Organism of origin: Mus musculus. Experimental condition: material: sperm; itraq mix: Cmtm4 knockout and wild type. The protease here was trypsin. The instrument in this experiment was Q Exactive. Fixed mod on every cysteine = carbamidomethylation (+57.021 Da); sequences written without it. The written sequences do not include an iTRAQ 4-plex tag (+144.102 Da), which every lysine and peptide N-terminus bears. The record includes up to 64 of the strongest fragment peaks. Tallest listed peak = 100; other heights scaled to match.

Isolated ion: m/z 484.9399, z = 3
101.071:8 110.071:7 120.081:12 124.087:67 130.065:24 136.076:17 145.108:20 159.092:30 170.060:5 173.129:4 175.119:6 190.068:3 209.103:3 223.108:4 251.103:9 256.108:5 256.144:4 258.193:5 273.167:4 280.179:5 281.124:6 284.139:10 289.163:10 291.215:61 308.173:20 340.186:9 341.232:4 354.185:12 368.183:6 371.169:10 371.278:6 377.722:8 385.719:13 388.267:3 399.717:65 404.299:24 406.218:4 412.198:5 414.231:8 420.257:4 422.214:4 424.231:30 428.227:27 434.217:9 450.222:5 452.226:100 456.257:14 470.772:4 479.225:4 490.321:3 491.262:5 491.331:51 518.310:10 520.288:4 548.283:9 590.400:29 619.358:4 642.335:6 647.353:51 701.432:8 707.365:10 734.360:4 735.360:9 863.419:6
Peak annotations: 291.215 y1+ +K; 404.299 y2+ +L; 491.331 y3+ +S; 590.400 y4+ +V; 289.163 b2+ +GS; 452.226 b3+ +Y; 735.360 b5+ +PW; 863.419 b6+ +Q; 701.432 y5-NH3+; 434.217 b3-H2O+; 424.231 a3+; 707.365 a5+; 223.108 internal-SY-CO; 251.103 internal-SY; 256.144 internal-PW-CO; 284.139 internal-PW; 412.198 internal-PWQ; 101.071 immonium Q; 136.076 immonium Y; 159.092 immonium W; 145.108 whole tag
Plausible peptides:
1. GSYPWQVSLK, firm
Modified residues: only the fixed ones
Chemical formula: C63[13C]6H105N15[15N]2O17
Monoisotopic mass: 1451.8016 Da
Error: -2.6 ppm
Matched intensity: 48%
Bond coverage: 7 of 9
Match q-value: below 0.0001
From protein: Ovochymase-2 (Ovch2, Q7M761)
Stretches of unproven order: G1-S2, P4-W5